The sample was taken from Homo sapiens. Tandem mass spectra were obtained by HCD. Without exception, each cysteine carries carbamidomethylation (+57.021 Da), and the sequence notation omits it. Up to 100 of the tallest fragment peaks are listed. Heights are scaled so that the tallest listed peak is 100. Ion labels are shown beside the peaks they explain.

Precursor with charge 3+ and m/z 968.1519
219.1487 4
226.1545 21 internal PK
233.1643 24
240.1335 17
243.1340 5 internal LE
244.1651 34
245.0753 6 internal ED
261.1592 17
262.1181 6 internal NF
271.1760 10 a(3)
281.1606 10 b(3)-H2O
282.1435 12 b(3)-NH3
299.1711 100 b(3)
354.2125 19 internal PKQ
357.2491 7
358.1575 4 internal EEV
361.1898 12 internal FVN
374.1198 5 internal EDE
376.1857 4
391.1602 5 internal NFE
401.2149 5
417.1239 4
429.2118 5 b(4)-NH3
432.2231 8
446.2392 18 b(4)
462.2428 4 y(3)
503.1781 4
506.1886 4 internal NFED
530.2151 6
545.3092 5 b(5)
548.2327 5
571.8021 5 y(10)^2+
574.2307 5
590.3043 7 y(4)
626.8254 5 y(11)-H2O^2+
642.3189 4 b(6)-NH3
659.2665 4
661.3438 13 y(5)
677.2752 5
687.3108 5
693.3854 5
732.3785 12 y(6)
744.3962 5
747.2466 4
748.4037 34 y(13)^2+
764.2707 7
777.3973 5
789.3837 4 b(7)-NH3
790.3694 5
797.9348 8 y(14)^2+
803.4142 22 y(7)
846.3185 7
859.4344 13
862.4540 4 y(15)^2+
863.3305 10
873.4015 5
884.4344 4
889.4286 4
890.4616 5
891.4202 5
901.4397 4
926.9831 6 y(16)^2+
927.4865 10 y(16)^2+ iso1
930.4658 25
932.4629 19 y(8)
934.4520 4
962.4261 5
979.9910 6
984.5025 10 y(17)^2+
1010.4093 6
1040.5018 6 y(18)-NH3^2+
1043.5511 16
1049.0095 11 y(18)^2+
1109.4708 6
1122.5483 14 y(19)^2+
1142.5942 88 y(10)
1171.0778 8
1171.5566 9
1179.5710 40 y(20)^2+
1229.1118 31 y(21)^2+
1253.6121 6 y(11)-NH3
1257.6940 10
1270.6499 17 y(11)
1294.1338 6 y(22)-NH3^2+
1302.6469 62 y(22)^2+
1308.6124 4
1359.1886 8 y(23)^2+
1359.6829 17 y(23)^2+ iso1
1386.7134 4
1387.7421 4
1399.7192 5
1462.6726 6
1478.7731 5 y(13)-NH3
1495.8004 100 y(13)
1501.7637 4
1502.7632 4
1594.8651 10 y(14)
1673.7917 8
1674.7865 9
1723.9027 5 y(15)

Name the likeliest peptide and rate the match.
NAIFVNFEDEEVPKQPLEAAAQTWR
Assignment confidence: near certain
Apparently also in the isolation window: FLDGDELTLADCNLLPK (2+), giving y(2) at 244.1651, b(2) at 261.1592, y(3) at 357.2491, b(3) at 376.1857, b(5) at 548.2327, b(6) at 677.2752, y(7) at 859.4344, y(8) at 930.4658, y(9) at 1043.5511, y(11) at 1257.6940, y(13) at 1501.7637